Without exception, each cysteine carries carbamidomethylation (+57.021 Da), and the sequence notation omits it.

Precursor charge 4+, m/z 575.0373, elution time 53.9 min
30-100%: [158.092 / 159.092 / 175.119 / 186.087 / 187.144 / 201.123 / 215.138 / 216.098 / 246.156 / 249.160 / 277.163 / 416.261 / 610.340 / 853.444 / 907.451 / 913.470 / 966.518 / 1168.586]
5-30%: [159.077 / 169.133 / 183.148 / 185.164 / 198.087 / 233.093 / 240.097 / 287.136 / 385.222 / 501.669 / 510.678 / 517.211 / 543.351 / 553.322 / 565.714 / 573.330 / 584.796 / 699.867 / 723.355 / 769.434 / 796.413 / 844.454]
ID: NAASQALEDTKSDIGWGHQIR
Certainty: secure, 99%
PTMs: none
Molecular formula: C97H153N31O34
Calculated mass: 2296.1196 Da
Matched intensity: 63%
Bond coverage: 10 of 20
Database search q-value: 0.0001
Observed mass: 2296.120 Da
Order not shown by the fragments: N1-A2, A3-Q5, A6-K11, S12-D13, Q19-I20
What each peak is: a2 (158.092); internal AS (159.077); immonium W (159.092); y1 (175.119); b2 (186.087); internal SQ-H2O (198.087); internal SQ (216.098); b3-NH3 (240.097); y4++ (277.163); internal ASQ (287.136); y3 (416.261); y4 (553.322); y10++ (584.796); y5 (610.340); y6 (796.413); y7 (853.444); y16++ (913.470); y8 (966.518); y10 (1168.586)

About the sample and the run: Proteins were proteolysed with trypsin. The instrument in this experiment was Q Exactive; ions were fragmented by HCD.